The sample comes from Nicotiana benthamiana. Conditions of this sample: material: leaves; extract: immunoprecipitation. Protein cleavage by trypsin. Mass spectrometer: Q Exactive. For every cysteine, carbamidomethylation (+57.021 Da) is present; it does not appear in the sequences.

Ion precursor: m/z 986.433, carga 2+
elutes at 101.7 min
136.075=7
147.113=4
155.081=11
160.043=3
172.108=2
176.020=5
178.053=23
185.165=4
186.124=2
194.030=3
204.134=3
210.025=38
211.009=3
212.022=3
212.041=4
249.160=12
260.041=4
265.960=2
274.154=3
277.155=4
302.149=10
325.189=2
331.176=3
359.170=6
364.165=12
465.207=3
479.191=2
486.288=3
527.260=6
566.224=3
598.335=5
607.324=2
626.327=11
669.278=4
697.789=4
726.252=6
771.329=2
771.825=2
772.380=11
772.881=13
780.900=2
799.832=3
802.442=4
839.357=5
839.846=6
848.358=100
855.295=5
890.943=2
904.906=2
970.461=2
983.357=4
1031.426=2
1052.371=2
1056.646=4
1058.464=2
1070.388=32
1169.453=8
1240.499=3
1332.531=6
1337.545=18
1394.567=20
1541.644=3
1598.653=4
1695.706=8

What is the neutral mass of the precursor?
1970.851 Da, i.e. (m/z − 1.00728) × 2.

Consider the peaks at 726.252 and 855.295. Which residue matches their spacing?
Gap 129.043: glutamate (E), residue mass 129.043.

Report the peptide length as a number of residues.
Number of residues: 18.

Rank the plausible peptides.
YLPGFGPAVSQECSDCGK (99%)

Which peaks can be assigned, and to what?
* 136.075 = imm. Y
* 147.113 = y1
* 155.081 = internal PG
* 186.124 = y2-H2O
* 204.134 = y2
* 249.160 = a2
* 277.155 = b2
* 302.149 = internal PGF
* 325.189 = internal GPAV
* 359.170 = internal PGFG
* 364.165 = y3
* 479.191 = y4
* 527.260 = internal PGFGPA
* 566.224 = y5
* 669.278 = y12++
* 697.789 = y13++
* 726.252 = y6
* 771.329 = y14++
* 771.825 = y14++ isotope
* 799.832 = y15++
* 839.357 = y16-H2O++
* 839.846 = y16-NH3++
* 848.358 = y16++
* 855.295 = y7
* 904.906 = y17++
* 983.357 = y8
* 1052.371 = y9-H2O
* 1070.388 = y9
* 1169.453 = y10
* 1240.499 = y11
* 1337.545 = y12
* 1394.567 = y13
* 1541.644 = y14
* 1598.653 = y15
* 1695.706 = y16

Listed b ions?
b2.

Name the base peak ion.
Identity of m/z 848.358: y16++ - the last 16 residues (PGFGPAVSQECSDCGK), charge 2+.

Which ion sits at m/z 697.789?
The m/z 697.789 peak is y13++, meaning the last 13 residues (GPAVSQECSDCGK), charge 2+.